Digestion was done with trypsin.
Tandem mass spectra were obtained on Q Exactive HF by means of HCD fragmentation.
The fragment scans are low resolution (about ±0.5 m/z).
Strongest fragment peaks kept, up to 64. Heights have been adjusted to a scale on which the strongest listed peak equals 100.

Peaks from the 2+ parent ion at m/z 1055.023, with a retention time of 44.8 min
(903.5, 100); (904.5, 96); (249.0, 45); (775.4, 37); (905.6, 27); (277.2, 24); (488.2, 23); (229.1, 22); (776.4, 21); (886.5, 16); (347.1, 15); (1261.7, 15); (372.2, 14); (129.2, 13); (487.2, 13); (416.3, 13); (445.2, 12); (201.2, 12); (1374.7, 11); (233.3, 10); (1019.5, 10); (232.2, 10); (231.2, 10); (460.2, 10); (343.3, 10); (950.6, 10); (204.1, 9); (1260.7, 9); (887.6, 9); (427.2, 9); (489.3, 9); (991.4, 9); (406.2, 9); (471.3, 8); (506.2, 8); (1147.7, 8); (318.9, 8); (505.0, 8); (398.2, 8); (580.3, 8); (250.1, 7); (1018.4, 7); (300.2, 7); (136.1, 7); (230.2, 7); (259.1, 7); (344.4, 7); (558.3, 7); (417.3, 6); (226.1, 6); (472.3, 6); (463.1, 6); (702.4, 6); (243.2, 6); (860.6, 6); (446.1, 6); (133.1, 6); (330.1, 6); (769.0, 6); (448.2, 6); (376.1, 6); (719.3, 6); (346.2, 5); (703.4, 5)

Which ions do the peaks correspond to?
416.3 y4, 903.5 y8, 1018.4 y9 +D, 1260.7 y11 +NK, 860.6 y15^2, 277.2 b2 +EF, 129.2 y1-H2O, 201.2 y2-NH3, 398.2 y4-H2O, 702.4 y6-NH3, 886.5 y8-NH3, 259.1 b2-H2O, 372.2 b3-H2O, 487.2 b4-H2O, 558.3 b5-H2O, 249.0 a2, 887.6 y8-NH3 iso1

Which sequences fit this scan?
EFIDAC[Carbamidomethyl]LNKDPSFRPTAK
Assignment confidence: almost certain